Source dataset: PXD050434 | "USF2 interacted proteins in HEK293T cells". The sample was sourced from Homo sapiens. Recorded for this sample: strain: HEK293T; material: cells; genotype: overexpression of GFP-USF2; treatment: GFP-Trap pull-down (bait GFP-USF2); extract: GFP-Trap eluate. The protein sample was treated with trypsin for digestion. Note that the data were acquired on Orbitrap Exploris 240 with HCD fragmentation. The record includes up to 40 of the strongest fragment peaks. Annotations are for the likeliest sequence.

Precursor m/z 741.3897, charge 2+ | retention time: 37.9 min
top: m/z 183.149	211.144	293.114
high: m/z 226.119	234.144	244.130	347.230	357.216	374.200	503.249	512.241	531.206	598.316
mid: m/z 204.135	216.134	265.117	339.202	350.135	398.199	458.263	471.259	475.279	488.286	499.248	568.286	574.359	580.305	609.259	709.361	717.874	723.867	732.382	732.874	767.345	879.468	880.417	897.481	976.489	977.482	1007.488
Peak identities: no assignments
Top candidate: no confident match
Measured neutral mass: 1480.765 Da